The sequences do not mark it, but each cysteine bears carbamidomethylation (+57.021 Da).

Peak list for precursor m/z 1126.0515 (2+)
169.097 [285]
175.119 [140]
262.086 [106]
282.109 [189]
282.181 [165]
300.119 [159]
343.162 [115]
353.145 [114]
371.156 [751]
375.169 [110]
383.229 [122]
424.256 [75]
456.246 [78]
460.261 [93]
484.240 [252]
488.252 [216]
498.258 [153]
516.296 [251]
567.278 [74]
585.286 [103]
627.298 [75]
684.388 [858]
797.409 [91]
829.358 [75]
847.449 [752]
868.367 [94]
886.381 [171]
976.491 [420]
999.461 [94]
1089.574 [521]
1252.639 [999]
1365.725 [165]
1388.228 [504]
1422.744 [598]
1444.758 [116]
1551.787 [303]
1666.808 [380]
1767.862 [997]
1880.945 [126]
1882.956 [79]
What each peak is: 169.10 is internal-PA; 175.12 is y1; 282.11 is b3-18; 282.18 is internal-PAI; 300.12 is b3; 343.16 is a4; 353.15 is b4-18; 371.16 is b4; 383.23 is internal-PAIT; 456.25 is a5; 484.24 is b5; 498.26 is internal-PAITD; 516.30 is y4; 567.28 is b6-18; 585.29 is b6; 627.30 is internal-PAITDE; 684.39 is y6; 829.36 is b8; 847.45 is y7; 868.37 is b9-18; 886.38 is b9; 976.49 is y8; 999.46 is b10; 1089.57 is y9; 1252.64 is y10; 1365.73 is y11; 1422.74 is y12; 1551.79 is y13; 1666.81 is y14; 1767.86 is y15; 1880.95 is y16
Candidate: DSPAITDEGIYLEYPAPMIR [very high, 99%]
Modifications: none
Chemical formula: C101H155N23O33S
Calculated mass: 2250.0878 Da
Mass error: +0.3 ppm
Share of listed intensity explained: 87%
Protein match: Cation efflux system (AcrB/AcrD/AcrF family) (acrD1, O66916)
Protein positions: 722-741
Order taken from the database: D1-P3, P15-A16, P17-I19

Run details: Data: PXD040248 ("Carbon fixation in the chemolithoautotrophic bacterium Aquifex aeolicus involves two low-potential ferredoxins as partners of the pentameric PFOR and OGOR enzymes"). Sample from Aquifex aeolicus. The peptides come from proteins digested with trypsin. Spectra from Q Exactive, fragmentation method HCD.